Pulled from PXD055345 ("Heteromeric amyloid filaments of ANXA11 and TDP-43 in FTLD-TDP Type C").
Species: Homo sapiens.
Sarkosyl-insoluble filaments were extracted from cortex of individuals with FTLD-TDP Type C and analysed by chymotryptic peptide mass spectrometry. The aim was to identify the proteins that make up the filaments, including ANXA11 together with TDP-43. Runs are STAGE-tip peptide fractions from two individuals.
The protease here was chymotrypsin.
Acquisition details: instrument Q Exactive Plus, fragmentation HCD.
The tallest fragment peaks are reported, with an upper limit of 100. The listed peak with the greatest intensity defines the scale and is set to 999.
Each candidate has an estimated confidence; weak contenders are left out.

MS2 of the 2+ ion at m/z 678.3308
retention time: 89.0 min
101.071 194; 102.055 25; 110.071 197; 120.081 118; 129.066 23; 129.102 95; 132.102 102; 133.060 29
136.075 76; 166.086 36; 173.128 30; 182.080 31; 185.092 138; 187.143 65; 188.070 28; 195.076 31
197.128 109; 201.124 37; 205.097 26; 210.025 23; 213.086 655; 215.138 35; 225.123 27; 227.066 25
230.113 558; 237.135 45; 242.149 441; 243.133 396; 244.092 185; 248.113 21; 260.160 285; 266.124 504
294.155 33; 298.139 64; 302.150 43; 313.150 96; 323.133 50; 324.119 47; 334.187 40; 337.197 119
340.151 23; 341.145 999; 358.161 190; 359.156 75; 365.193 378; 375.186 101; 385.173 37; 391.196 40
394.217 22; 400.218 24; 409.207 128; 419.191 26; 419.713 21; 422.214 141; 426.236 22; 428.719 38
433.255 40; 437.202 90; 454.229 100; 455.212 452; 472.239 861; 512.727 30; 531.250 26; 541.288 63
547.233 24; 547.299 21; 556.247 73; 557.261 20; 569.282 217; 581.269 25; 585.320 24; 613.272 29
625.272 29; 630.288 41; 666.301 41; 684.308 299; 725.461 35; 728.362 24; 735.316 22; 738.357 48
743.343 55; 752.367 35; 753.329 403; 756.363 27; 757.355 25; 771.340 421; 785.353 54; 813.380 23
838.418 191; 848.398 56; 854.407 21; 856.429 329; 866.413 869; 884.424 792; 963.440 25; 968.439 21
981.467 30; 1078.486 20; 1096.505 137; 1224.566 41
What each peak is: 132.102 is y1 +L, 260.160 is y2 +Q, 375.186 is y3 +D, 472.239 is y4 +P, 585.320 is y5 +L, 129.066 is b2 +AG, 266.124 is b3 +H, 365.193 is b4 +V, 422.214 is b5 +G, 569.282 is b6 +F, 684.308 is b7 +D, 771.340 is b8 +S, 884.424 is b9 +L, 1096.505 is b11 +PD, 1224.566 is b12 +Q, 242.149 is y2-18, 243.133 is y2-17, 358.161 is y3-17, 454.229 is y4-18, 455.212 is y4-17, 248.113 is b3-18, 666.301 is b7-18, 753.329 is b8-18, 866.413 is b9-18, 1078.486 is b11-18, 101.071 is a2, 337.197 is a4, 394.217 is a5, 541.288 is a6, 743.343 is a8, 856.429 is a9, 173.128 is int(SL-28), 185.092 is int(PD-28), 201.124 is int(SL), 205.097 is int(GF), 213.086 is int(PD), 237.135 is int(HV), 244.092 is int(DQ), 294.155 is int(GHV), 341.145 is int(PDQ), 419.191 is int(VGFD), 110.071 is imm H, 120.081 is imm F
Top hit: AGHVGFDSLPDQL, probability 99%
Calculated monoisotopic mass: 1354.6517 Da; Intensity explained: 78%; Backbone bonds with an ion: 11 of 12; From protein: Septin-6 (SEPTIN6, Q14141); Residues: 20-32; Observed mass: 1354.647 Da; Order taken from the database: A1-G2